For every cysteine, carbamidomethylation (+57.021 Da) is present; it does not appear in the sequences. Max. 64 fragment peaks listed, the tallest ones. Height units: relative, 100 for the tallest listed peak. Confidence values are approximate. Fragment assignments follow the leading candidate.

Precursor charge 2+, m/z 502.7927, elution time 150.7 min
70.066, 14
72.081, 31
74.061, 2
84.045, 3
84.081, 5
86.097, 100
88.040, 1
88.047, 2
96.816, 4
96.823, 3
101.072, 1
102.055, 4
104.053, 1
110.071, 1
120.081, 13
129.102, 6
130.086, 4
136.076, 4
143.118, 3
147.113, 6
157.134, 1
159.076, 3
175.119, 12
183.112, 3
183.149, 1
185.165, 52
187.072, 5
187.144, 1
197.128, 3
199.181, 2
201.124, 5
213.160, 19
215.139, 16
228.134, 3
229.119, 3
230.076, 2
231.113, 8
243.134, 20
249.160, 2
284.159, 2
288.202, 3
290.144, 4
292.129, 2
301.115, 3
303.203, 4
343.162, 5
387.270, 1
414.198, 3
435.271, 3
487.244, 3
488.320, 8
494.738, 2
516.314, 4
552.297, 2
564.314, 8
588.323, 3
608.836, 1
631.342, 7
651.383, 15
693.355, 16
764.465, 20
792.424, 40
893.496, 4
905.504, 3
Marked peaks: y1 +R (175.119); y2 +L (288.202); y3 +F (435.271); y4 +E (564.314); y5 +E (693.355); y6 +V (792.424); y7 +I (905.504); b2 +VI (213.160); b5-H2O (552.297); a2 (185.165); internal-VE-CO (201.124); internal-VE (229.119); immonium V (72.081); immonium E-H2O (84.045); immonium L/I (86.097); immonium E (102.055); immonium F (120.081)
Call: VIVEEFLR 0.99
Mods: none
Theoretical neutral mass: 1003.5702 Da
Precursor error: +0.6 ppm
Bond coverage: 7 of 7
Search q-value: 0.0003
Precursor neutral mass: 1003.571 Da

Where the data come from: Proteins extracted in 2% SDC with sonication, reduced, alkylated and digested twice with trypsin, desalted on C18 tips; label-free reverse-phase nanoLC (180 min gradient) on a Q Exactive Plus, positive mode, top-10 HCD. Experimental condition: organism: Synechococcus; treatment: cyanophage infection. The proteins had been digested by trypsin. Fragmentation mode: HCD.